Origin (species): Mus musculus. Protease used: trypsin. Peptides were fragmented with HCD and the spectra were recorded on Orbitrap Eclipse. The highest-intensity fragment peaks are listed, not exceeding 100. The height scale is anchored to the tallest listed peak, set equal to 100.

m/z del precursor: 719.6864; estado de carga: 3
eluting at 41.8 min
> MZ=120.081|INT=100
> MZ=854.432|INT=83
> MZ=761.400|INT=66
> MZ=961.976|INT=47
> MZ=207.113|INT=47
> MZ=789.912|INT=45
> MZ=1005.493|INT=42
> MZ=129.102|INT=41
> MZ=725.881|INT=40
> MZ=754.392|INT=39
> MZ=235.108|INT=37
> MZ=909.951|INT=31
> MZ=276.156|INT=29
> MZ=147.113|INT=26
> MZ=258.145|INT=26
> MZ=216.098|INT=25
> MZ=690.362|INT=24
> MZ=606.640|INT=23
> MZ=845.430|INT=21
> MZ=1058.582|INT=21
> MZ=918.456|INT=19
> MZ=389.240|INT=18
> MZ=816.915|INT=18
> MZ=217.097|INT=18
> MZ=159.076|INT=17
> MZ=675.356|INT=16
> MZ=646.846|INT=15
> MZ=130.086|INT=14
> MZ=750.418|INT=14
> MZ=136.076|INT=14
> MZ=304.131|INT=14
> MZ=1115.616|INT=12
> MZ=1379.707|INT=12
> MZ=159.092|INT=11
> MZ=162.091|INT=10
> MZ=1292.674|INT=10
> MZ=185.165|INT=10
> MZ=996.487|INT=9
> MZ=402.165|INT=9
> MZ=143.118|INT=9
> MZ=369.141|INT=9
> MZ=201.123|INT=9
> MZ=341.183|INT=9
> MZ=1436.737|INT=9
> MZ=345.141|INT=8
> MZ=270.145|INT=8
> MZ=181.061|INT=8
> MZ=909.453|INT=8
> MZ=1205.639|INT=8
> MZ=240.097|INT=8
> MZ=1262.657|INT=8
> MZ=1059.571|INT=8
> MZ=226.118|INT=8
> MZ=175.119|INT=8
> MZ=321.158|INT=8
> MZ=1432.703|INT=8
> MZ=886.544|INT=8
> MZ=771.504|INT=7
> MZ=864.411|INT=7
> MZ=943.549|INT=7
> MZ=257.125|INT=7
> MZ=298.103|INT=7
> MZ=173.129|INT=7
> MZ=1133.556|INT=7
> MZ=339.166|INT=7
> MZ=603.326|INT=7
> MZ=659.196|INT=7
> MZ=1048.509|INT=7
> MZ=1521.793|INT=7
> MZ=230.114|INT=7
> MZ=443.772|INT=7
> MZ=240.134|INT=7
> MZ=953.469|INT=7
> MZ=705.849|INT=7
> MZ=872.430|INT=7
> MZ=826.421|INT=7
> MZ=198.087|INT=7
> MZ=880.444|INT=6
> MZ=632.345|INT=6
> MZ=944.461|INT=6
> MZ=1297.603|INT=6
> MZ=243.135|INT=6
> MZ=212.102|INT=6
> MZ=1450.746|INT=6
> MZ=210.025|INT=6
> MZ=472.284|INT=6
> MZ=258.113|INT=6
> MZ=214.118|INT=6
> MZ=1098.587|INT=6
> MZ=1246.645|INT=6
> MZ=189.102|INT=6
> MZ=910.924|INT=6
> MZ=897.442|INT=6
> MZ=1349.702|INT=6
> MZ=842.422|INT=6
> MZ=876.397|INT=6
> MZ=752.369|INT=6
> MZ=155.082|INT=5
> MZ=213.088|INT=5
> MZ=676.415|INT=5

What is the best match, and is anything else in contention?
FSSQE[+57.0215]AASSFGDDRLLIEK
Reliability: 85%

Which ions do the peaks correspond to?
m/z 147.113: y1
m/z 276.156: y2
m/z 389.240: y3
m/z 771.504: y6
m/z 886.544: y7
m/z 443.772: y7 2+
m/z 1058.582: y9
m/z 1205.639: y10
m/z 603.326: y10 2+
m/z 1292.674: y11
m/z 646.846: y11 2+
m/z 1379.707: y12
m/z 690.362: y12 2+
m/z 1450.746: y13
m/z 725.881: y13 2+
m/z 1521.793: y14
m/z 761.400: y14 2+
m/z 854.432: y15 2+
m/z 918.456: y16 2+
m/z 961.976: y17 2+
m/z 1005.493: y18 2+
m/z 235.108: b2
m/z 129.102: y1-H2O
m/z 130.086: y1-NH3
m/z 258.145: y2-H2O
m/z 845.430: y15-H2O 2+
m/z 909.453: y16-H2O 2+
m/z 909.951: y16-NH3 2+
m/z 953.469: y17-NH3 2+
m/z 996.487: y18-H2O 2+
m/z 217.097: b2-H2O
m/z 304.131: b3-H2O
m/z 876.397: b16-NH3 2+
m/z 207.113: a2
m/z 159.076: int AS
m/z 198.087: int SQ-H2O
m/z 212.102: int AAS-H2O
m/z 216.098: int SQ
m/z 230.114: int AAS
m/z 243.135: int IE
m/z 402.165: int SQE[+57.0215]
m/z 120.081: imm(F)

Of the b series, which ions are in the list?
b2.